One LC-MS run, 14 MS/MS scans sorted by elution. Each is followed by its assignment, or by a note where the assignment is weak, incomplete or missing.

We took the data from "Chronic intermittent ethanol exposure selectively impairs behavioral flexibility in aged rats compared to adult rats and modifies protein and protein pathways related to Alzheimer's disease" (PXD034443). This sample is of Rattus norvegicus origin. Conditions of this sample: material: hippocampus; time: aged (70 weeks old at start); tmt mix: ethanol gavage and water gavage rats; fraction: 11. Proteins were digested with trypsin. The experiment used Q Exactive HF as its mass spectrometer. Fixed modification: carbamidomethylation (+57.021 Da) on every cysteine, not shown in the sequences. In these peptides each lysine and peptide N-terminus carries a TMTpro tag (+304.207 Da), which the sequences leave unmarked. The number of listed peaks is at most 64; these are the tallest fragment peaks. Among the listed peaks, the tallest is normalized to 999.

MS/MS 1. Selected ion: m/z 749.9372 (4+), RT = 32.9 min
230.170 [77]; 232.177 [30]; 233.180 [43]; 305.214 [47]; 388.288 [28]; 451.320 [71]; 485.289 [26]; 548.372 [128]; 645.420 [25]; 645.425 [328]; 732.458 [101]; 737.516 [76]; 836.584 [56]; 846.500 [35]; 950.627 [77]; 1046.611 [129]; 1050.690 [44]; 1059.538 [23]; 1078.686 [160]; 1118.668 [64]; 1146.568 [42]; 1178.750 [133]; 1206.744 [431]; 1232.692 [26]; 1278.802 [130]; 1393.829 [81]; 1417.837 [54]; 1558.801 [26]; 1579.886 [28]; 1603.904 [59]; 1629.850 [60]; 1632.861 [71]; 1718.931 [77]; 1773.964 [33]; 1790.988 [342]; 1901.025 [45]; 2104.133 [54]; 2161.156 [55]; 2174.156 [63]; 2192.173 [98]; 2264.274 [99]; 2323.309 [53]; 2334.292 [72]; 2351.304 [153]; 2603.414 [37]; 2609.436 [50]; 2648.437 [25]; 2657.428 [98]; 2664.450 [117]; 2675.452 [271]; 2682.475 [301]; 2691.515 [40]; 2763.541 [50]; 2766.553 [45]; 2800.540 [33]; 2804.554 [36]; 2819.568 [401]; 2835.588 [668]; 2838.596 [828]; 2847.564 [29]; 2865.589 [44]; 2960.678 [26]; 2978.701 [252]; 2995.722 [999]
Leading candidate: KVNQQPNAN[+0.9840]DKNSPPK - near certain, 98%
Chemical formula: C106[13C]28H222N28[15N]8O39
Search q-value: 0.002
What each peak is:
y1	451.320
y2	548.372
y3	645.425
y4	732.458
y5	846.500
y6	1278.802
y7	1393.829
y9	1579.886
y11	1790.988
y14	2161.156
b1	737.516
b2	836.584
b3	950.627
b4	1078.686
b5	1206.744
b7	1417.837
b9	1603.904
b10	1718.931
y11-NH3	1773.964
y12-H2O	1901.025
b13-H2O	2334.292
a4	1050.690
a5	1178.750
cleaved tag	305.214

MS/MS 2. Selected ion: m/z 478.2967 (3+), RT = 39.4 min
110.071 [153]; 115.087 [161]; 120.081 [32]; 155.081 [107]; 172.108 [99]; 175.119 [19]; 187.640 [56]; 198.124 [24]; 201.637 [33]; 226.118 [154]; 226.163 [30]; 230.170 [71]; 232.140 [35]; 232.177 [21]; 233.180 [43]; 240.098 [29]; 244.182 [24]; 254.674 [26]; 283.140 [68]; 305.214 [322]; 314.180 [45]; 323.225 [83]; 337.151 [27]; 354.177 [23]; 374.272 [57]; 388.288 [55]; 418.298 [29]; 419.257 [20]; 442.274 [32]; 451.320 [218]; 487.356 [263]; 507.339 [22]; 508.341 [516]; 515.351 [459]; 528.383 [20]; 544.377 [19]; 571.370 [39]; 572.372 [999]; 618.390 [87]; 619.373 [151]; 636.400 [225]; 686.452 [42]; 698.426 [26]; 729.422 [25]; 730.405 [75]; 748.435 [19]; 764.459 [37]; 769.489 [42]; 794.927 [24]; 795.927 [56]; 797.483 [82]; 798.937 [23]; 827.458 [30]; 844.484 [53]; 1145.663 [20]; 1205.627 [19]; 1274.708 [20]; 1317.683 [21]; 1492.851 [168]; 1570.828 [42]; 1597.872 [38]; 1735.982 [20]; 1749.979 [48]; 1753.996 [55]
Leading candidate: PIGPQQGK - near certain, 99%
Chemical formula: C52[13C]14H111N13[15N]4O17
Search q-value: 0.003
What each peak is:
y1	451.320
y1^2+	226.163
y2	508.341
y2^2+	254.674
y3	636.400
y4	764.459
b2	515.351
b3	572.372
b5	797.483
y3-H2O	618.390
y3-NH3	619.373
y5-NH3	844.484
a1	374.272
a2	487.356
a3	544.377
a5	769.489
internal GP	155.081
internal PQ-CO	198.124
internal PQ	226.118
internal GPQ	283.140
internal PQQ	354.177
cleaved tag	305.214

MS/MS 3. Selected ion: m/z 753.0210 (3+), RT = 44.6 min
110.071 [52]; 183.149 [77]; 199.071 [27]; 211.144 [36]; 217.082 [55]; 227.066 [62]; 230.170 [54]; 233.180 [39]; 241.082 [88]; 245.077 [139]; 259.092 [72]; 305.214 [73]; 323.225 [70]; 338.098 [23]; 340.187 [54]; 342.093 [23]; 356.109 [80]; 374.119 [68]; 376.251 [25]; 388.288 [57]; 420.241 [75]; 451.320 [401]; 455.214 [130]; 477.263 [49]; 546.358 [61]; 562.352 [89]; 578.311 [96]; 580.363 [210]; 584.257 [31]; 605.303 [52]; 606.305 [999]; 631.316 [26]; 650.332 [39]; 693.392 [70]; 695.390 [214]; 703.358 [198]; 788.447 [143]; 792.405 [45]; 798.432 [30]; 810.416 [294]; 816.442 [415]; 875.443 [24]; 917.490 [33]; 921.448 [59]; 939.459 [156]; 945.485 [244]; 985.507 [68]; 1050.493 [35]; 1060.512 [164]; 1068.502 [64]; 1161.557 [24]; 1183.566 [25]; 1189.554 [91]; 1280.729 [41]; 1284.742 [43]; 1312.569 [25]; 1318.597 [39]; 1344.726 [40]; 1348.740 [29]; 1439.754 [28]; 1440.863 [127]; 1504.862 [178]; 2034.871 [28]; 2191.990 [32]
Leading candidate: DGEPIEN[+0.9840]EEEDDEK - near certain, 99%
Chemical formula: C81[13C]14H147N17[15N]4O41
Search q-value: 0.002
What each peak is:
y1	451.320
y2	580.363
y3	695.390
y4	810.416
y5	939.459
y6	1068.502
y8	1312.569
b1	420.241
b2	477.263
b3	606.305
b4	703.358
b5	816.442
b6	945.485
b7	1060.512
b8	1189.554
b9	1318.597
y2-H2O	562.352
y4-H2O	792.405
y5-H2O	921.448
y6-H2O	1050.493
b5-H2O	798.432
a3	578.311
a5	788.447
a6	917.490
a8	1161.557
internal PI-CO	183.149
internal PI	211.144
internal EN[+0.9840]-CO	217.082
internal EN[+0.9840]-H2O	227.066
internal EE-H2O	241.082
internal EN[+0.9840]	245.077
internal EE	259.092
internal EPI	340.187
internal EN[+0.9840]E-H2O	356.109
internal EN[+0.9840]E	374.119
internal PIEN[+0.9840]	455.214
internal PIEN[+0.9840]E	584.257
cleaved tag	305.214

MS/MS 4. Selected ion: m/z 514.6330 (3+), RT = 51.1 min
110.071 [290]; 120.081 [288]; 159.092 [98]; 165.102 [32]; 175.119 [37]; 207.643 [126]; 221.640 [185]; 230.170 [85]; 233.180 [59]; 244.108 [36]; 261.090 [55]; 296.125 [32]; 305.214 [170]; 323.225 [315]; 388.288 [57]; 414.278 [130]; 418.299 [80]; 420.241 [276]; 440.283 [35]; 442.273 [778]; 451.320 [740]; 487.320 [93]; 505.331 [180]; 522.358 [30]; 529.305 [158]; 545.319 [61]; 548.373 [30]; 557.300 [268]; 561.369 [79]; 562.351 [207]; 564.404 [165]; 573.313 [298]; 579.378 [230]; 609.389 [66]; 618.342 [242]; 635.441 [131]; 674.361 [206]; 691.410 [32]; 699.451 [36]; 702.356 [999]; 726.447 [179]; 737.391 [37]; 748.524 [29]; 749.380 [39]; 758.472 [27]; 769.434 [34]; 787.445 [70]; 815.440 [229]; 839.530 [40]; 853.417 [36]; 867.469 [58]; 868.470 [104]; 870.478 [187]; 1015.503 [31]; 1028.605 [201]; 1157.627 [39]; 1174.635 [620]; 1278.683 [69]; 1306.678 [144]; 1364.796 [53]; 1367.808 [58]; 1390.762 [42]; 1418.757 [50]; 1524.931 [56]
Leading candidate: HMELFQK isolated at M+1 - near certain, 99%
Chemical formula: C58[13C]14H115N13[15N]4O17S
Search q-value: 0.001
What each peak is:
y1	451.320
y2	579.378
y3	726.447
y4	839.530
b1	442.273
b1^2+	221.640
b2	573.313
b3	702.356
b4	815.440
y2-H2O	561.369
y2-NH3	562.351
a1	414.278
a2	545.319
a3	674.361
a4	787.445
internal ME	261.090
immonium H	110.071
immonium F	120.081
cleaved tag	305.214

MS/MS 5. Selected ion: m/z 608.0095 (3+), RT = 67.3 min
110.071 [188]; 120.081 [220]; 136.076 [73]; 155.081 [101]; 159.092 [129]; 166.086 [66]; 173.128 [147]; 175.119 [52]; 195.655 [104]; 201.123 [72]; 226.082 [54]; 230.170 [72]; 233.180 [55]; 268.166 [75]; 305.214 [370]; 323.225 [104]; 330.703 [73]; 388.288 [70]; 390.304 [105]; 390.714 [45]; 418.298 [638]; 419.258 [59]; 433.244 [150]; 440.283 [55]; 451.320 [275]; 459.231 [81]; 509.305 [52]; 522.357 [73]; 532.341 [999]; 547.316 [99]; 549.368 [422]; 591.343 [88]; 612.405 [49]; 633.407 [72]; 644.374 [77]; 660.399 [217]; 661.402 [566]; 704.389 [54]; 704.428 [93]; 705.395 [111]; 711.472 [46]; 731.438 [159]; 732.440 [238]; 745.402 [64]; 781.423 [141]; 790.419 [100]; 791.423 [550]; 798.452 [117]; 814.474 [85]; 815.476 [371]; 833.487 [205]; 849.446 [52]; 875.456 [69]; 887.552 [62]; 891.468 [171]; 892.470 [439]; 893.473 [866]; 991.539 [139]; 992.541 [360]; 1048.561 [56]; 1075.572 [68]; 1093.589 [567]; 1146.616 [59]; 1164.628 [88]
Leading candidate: LNQATVTSNRPGLF - near certain, 99%
Chemical formula: C74[13C]7H133N21[15N]2O24
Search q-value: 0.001
Specificity: one end was not made by the enzyme
What each peak is:
y1	166.086
y4	433.244
y7	790.419
y8	891.468
b1	418.298
b2	532.341
b3	660.399
b4	731.438
b5-H2O	814.474
a1	390.304
internal PGL	268.166
internal TSNR	459.231
immonium F	120.081
cleaved tag	305.214

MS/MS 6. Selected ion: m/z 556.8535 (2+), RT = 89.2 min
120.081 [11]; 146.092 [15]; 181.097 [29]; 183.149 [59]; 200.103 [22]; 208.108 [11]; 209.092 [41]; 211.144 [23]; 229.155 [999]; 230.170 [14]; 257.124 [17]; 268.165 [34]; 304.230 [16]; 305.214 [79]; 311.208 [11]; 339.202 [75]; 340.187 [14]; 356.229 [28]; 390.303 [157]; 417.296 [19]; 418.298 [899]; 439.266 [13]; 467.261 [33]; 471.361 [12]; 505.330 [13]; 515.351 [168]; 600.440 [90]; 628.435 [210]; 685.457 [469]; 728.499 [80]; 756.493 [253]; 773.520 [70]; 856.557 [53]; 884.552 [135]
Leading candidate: LPIGAQPL - near certain, 99%
Chemical formula: C46[13C]7H90N10[15N]2O13
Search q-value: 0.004
Specificity: one end was not made by the enzyme
What each peak is:
y2	229.155
b1	418.298
b2	515.351
b3	628.435
b4	685.457
b5	756.493
b6	884.552
y2-H2O	211.144
y3-H2O	339.202
y3-NH3	340.187
a1	390.303
a3	600.440
a5	728.499
a6	856.557
internal AQ	200.103
internal GAQ	257.124
internal PIG	268.165
internal PIGAQ	467.261
cleaved tag	305.214

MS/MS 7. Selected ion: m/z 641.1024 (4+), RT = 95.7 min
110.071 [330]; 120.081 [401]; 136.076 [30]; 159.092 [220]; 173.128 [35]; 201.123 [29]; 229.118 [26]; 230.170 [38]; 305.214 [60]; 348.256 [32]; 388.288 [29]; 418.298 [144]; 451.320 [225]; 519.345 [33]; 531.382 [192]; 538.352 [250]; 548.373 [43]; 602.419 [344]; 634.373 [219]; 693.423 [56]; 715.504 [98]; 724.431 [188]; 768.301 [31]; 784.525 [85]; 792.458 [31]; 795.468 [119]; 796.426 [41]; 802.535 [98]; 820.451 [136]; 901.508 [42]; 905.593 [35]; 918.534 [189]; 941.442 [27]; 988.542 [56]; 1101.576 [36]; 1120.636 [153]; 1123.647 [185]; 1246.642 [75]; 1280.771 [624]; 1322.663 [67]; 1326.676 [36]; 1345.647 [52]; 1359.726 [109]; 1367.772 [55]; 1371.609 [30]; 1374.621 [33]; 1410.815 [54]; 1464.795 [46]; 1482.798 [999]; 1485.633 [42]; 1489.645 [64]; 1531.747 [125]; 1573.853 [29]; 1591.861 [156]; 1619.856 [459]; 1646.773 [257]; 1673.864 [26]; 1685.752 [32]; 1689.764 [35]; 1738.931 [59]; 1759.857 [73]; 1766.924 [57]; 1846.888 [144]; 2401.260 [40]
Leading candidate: LIALSIDSVEDHFAWSK + a sodium ion in place of a proton (+21.982 Da) (site open) - very likely, 90%
What each peak is:
y1	451.320
y2	538.352
y3	724.431
y4	795.468
y8	1345.647
y10	1531.747
y11	1646.773
y12	1759.857
y13	1846.888
b1	418.298
b2	531.382
b3	602.419
b4	715.504
b5	802.535
b11	1482.798
b12	1619.856
b13	1766.924
b5-H2O	784.525
b11-H2O	1464.795
a12	1591.861
a13	1738.931
internal LS-CO	173.128
internal LS	201.123
internal ID	229.118
immonium H	110.071
immonium F	120.081
immonium W	159.092
cleaved tag	305.214

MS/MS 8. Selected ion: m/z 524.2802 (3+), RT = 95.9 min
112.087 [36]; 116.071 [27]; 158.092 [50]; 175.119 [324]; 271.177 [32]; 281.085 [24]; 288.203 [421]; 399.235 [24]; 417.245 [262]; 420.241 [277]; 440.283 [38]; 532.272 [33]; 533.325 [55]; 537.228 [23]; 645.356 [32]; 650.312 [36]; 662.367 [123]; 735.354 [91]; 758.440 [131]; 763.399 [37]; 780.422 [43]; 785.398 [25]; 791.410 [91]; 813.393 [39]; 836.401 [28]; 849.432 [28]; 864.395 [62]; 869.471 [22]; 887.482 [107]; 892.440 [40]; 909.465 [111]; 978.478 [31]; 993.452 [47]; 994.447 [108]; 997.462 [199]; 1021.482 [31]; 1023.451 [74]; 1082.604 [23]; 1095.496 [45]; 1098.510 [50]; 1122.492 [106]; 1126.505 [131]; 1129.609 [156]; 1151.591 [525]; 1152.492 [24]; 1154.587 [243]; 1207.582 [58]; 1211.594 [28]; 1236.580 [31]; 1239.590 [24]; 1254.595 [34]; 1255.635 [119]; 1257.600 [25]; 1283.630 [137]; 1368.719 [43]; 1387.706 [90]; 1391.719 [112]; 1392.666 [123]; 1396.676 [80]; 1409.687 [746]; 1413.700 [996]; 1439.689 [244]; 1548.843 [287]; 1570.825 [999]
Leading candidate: DIEEIIDELR + a sodium ion in place of a proton (+21.982 Da) (site open) - very likely, 90%
What each peak is:
y1	175.119
y2	288.203
y3	417.245
y4	532.272
y5	645.356
y6	758.440
y7	909.465
y9	1151.591
b1	420.241
b2	533.325
b3	662.367
b4	813.393
b7	1154.587
b8	1283.630
y1-NH3	158.092
y2-NH3	271.177
y3-H2O	399.235
y7-NH3	892.440
y8-NH3	1021.482
a4	785.398
a8	1255.635
precursor	1570.825
immonium R-NH3	112.087

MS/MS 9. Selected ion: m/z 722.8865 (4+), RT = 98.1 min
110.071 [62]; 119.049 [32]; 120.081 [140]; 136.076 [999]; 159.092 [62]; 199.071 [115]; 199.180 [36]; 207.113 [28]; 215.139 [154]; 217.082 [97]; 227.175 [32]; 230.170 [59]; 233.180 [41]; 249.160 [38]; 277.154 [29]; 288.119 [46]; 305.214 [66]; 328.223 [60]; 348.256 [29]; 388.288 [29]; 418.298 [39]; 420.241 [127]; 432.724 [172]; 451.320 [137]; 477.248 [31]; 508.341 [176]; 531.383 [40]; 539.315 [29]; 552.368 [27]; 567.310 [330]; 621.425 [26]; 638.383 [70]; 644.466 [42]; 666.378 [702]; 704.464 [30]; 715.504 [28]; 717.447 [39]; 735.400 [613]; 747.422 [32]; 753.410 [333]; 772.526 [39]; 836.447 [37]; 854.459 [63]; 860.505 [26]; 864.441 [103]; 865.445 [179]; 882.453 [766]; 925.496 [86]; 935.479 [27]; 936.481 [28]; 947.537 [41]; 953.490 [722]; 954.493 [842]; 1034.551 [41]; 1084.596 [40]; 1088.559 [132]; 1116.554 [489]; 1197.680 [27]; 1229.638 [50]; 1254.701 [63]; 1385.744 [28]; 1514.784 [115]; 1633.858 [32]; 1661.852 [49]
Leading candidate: ELEAISHLGMEFWSSSLNTK isolated at M+1 - very likely, 90%
Chemical formula: C117[13C]14H205N27[15N]4O39S
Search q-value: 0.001
What each peak is:
y1	451.320
y2	552.368
b4	747.422
b5	860.505
b6	947.537
b7	1084.596
b8	1197.680
b9	1254.701
b10	1385.744
b11	1514.784
b12	1661.852
a12	1633.858
immonium H	110.071
immonium F	120.081
immonium W	159.092
cleaved tag	305.214

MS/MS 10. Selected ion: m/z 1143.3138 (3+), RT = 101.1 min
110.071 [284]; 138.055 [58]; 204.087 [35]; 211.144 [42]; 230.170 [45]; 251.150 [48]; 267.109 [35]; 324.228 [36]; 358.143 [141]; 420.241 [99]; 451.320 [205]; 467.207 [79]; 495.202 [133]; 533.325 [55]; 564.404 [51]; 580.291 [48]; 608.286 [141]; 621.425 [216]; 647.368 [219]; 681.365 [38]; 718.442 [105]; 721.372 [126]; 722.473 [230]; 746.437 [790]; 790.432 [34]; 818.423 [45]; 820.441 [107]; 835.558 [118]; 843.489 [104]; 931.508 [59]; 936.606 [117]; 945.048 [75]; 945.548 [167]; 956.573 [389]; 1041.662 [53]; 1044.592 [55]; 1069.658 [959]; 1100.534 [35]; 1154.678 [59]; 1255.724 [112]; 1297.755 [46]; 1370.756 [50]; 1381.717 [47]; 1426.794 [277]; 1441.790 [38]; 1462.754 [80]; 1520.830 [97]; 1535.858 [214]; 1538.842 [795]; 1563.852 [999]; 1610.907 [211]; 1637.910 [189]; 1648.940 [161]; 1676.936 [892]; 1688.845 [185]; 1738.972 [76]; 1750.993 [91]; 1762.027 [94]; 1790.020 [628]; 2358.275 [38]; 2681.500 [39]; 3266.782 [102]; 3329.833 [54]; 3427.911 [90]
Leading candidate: DINVPLLPMEHLIVPADTSMTLTGLK isolated at M+1 - near certain, 99%
Chemical formula: C142[13C]14H262N32[15N]4O44S2
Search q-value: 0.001
What each peak is:
y1	451.320
y2	564.404
y3	621.425
y4	722.473
y5	835.558
y6	936.606
y8	1154.678
y9	1255.724
y10	1370.756
y11	1441.790
y12	1538.842
y13	1637.910
y14	1750.993
y19	2358.275
y22	2681.500
b1	420.241
b2	533.325
b3	647.368
b4	746.437
b5	843.489
b6	956.573
b7	1069.658
b9	1297.755
b10	1426.794
b11	1563.852
b12	1676.936
b13	1790.020
b14^2+	945.048
y12-H2O	1520.830
a4	718.442
a7	1041.662
a11	1535.858
a12	1648.940
a13	1762.027
internal PL	211.144
internal HL	251.150
internal EH	267.109
internal PLL	324.228
internal PME	358.143
internal PMEH	495.202
internal PMEHL	608.286
internal PLLPME	681.365
internal PMEHLI	721.372
immonium H	110.071
b14^2+ M+1	945.548

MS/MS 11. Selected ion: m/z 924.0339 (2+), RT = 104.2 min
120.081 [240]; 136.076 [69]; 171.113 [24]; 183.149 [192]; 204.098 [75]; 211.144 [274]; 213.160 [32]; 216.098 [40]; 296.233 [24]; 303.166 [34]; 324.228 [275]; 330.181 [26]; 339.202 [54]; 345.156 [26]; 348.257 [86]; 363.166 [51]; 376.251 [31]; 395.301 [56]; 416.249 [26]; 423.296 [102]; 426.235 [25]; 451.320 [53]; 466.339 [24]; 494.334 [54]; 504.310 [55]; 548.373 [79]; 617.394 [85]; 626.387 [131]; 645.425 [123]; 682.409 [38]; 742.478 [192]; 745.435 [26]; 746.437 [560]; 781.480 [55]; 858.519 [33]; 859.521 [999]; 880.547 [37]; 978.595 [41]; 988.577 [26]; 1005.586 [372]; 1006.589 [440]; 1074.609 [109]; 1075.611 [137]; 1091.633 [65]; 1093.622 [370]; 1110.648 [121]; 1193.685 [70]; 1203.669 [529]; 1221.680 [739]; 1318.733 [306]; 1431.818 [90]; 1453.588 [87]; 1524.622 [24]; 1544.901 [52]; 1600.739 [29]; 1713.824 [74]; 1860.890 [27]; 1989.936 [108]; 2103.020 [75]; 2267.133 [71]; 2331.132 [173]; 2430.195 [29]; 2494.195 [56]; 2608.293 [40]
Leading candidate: AQLELFSQPLLVAN - near certain, 99%
Chemical formula: C79[13C]7H140N18[15N]2O24
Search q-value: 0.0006
Specificity: one end was not made by the enzyme
What each peak is:
y2	204.098
y3	303.166
y4	416.249
y6	626.387
b1	376.251
b2	504.310
b3	617.394
b4	746.437
b5	859.521
b6	1006.589
b7	1093.622
b8	1221.680
b9	1318.733
b10	1431.818
b11	1544.901
b6-H2O	988.577
b7-H2O	1075.611
b8-H2O	1203.669
a1	348.257
a6	978.595
a8	1193.685
internal VA	171.113
internal PL-CO	183.149
internal PL	211.144
internal LV	213.160
internal SQ	216.098
internal PLL	324.228
internal QPL	339.202
internal FSQ-H2O	345.156
internal FSQ	363.166
internal PLLV	423.296
internal SQPL	426.235
internal PLLVA	494.334
immonium F	120.081

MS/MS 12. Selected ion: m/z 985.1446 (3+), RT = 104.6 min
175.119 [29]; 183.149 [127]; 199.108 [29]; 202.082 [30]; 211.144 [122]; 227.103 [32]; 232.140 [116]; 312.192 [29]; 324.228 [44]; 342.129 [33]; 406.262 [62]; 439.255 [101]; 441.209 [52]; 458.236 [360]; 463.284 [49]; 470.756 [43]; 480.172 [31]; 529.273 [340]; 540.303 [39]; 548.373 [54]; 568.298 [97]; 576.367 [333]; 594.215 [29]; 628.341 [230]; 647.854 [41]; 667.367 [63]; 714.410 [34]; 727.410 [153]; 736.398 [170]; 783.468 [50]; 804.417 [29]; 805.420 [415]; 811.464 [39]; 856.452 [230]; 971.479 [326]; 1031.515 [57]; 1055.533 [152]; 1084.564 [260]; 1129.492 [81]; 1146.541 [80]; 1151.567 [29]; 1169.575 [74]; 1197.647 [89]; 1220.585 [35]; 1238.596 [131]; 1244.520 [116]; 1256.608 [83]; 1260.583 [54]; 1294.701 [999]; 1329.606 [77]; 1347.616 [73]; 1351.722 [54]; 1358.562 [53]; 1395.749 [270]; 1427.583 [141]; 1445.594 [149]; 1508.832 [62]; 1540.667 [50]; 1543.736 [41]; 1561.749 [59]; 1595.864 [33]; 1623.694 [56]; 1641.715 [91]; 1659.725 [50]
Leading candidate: TGLCS[+79.9663]PEDNSLTPLLDEVVAPEGR - near certain, 99%
Chemical formula: C116[13C]7H203N30[15N]2O47PS
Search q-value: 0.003
What each peak is:
y1	175.119
y2	232.140
y4	458.236
y5	529.273
y6	628.341
y7	727.410
y8	856.452
y9	971.479
y10	1084.564
y11	1197.647
y12	1294.701
y12^2+	647.854
y13	1395.749
y14	1508.832
y15	1595.864
b1	406.262
b2	463.284
b3	576.367
b4	736.398
b7	1129.492
b8	1244.520
b9	1358.562
b10	1445.594
b12	1659.725
y4-NH3	441.209
b5-H3PO4	805.420
b7-H3PO4	1031.515
b8-H3PO4	1146.541
b9-H3PO4	1260.583
b10-H3PO4	1347.616
b10-H2O	1427.583
b11-H2O	1540.667
b12-H3PO4	1561.749
b12-H2O	1641.715
a3	548.373
internal PL-CO	183.149
internal TP	199.108
internal NS	202.082
internal PL	211.144
internal PE	227.103
internal LTP	312.192
internal PLL	324.228
internal PED	342.129
internal PLLD	439.255
internal PLLDE	568.298
internal PLLDEV	667.367

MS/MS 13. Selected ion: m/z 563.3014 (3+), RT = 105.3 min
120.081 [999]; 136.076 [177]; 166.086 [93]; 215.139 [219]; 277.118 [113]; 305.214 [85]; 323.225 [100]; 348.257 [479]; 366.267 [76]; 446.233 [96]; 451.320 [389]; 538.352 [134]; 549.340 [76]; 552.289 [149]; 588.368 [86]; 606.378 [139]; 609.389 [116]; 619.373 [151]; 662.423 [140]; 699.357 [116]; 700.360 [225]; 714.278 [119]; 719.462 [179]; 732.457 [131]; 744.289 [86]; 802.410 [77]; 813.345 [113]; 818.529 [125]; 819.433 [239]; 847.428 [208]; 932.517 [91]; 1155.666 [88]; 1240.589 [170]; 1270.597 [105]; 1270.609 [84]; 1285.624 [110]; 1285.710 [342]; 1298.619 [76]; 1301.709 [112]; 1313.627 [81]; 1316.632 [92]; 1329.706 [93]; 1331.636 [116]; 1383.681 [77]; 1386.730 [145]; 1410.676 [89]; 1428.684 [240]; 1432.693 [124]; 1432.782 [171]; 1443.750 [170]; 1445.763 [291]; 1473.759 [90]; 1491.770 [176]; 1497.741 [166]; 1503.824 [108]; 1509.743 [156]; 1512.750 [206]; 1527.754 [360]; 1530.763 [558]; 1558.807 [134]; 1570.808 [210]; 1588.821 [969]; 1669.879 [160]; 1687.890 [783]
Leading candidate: LGGSLIVAFEGSPV + a calcium ion in place of two protons (+37.947 Da) (site open) - toss-up, 60%
What each peak is:
y2	215.139
y7	744.289
y13	1270.597
b4	619.373
b5	732.457
b10	1329.706
b11	1386.730
b12	1473.759
b13	1570.808
a10	1301.709
a12	1445.763
precursor	1687.890
immonium F	120.081
cleaved tag	305.214

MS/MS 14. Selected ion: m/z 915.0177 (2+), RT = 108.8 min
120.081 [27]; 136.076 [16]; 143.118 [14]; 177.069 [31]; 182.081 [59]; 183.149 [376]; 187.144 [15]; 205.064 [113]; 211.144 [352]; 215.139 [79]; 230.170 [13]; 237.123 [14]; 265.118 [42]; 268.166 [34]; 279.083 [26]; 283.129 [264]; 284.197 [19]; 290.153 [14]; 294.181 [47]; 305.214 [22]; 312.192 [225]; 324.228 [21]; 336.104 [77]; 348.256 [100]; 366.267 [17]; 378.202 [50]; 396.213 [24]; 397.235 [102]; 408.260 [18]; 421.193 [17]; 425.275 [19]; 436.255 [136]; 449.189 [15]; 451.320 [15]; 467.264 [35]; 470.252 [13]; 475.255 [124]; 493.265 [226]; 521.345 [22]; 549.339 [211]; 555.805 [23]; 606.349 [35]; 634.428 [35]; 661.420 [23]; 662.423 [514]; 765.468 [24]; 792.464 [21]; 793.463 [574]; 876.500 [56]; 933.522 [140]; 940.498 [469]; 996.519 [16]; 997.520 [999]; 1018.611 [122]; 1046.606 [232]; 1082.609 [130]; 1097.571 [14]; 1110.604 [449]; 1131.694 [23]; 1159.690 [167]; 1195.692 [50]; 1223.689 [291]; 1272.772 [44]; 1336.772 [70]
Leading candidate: MLLMM[+15.9949]GLLLPLTY - near certain, 99%
Chemical formula: C79[13C]7H146N14[15N]2O20S3
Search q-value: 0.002
Specificity: one end was not made by the enzyme
What each peak is:
y1	182.081
y2	283.129
y3	396.213
y4	493.265
y5	606.349
b1	436.255
b2	549.339
b3	662.423
b4	793.463
b5	940.498
b6	997.520
b7	1110.604
b8	1223.689
b9	1336.772
y2-H2O	265.118
y3-H2O	378.202
y4-H2O	475.255
b5-CH4SO	876.500
b6-CH4SO	933.522
b7-CH4SO	1046.606
b8-CH4SO	1159.690
b9-CH4SO	1272.772
a1	408.260
a2	521.345
a3	634.428
a4	765.468
a7	1082.609
a8	1195.692
internal M[+15.9949]G-CO	177.069
internal LP-CO	183.149
internal LT-CO	187.144
internal M[+15.9949]G	205.064
internal LP	211.144
internal LT	215.139
internal MM[+15.9949]	279.083
internal GLL	284.197
internal PLT-H2O	294.181
internal PLT	312.192
internal LLP	324.228
internal MM[+15.9949]G	336.104
internal LPLT	425.275
internal LMM[+15.9949]G	449.189
immonium Y	136.076
cleaved tag	305.214